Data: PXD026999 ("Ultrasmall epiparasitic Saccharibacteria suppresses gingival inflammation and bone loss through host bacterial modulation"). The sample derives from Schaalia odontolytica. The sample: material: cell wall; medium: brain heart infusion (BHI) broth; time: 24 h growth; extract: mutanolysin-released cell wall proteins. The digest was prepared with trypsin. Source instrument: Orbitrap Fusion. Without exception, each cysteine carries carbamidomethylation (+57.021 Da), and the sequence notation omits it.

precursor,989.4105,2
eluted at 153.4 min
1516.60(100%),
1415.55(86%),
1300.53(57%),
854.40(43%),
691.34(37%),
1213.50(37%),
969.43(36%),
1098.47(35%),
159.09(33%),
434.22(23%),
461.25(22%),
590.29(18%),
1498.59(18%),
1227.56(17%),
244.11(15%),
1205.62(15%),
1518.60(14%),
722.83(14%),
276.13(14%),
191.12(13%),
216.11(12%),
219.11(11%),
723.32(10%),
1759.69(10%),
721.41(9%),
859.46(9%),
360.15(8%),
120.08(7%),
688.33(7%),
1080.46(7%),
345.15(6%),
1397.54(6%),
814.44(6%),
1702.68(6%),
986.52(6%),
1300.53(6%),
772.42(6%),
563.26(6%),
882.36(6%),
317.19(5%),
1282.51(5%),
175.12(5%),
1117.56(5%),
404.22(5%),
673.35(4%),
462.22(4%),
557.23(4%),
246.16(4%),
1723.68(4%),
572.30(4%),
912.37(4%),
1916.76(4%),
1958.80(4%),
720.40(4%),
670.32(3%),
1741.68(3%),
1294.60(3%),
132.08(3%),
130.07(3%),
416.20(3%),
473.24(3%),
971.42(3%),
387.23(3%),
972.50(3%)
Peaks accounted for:
F immonium	120.08
W immonium	159.09
y1	175.12
a2	191.12
internal-GW-CO	216.11
b2	219.11
internal-GW	244.11
y2	246.16
b3	276.13
y3	317.19
internal-GWT	345.15
y4	404.22
a4	434.22
y5	461.25
b4	462.22
b5	563.26
y6	590.29
y7	691.34
y8	854.40
y9	969.43
y10-H2O	1080.46
y10	1098.47
y11	1213.50
y12-H2O	1282.51
y12	1300.53
y13-H2O	1397.54
y13	1415.55
y14-H2O	1498.59
y14	1516.60
y15	1702.68
y16-H2O	1741.68
y16	1759.69
Putative peptide: AFGWTDSDEDYTEGSAAR (confidence 99%)
Calculated mass: 1976.8024 Da
Precursor mass error: +2.0 ppm
Explained intensity: 78%
Bonds covered: 16 of 17
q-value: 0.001
Organism: Schaalia odontolytica
Residues the ladder does not order: A1-F2